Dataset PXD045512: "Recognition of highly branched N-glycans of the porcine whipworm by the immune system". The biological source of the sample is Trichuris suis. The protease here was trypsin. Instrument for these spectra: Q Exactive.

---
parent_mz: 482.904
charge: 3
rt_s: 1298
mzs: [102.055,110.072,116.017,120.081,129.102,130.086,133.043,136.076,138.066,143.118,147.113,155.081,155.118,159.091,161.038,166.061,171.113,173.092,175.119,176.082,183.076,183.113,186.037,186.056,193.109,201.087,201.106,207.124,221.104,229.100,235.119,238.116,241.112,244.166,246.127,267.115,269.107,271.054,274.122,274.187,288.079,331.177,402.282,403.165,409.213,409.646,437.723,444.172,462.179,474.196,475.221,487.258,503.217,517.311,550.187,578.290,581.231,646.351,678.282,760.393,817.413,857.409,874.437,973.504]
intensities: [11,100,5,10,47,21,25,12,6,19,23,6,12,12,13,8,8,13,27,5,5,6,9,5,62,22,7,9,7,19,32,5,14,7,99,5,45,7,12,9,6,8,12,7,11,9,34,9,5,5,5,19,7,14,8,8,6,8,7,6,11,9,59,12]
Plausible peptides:
  C[Carbamidomethyl]IEAVGGNEDKVR 99%
Modifications: carbamidomethylation on C1
Molecular formula: C58H99N19O22S
Calculated mass: 1445.6933 Da
Bond coverage: 11 of 12
Fragment annotation: 102.055 imm E, 133.043 a1, 175.119 y1, 246.127 a2, 274.122 b2, 274.187 y2, 402.282 y3, 403.165 b3, 409.213 y7²⁺, 437.723 y8²⁺, 474.196 b4, 487.258 y9²⁺, 517.311 y4, 578.290 y11-H2O²⁺, 646.351 y5, 760.393 y6, 817.413 y7, 857.409 y8-NH3, 874.437 y8, 973.504 y9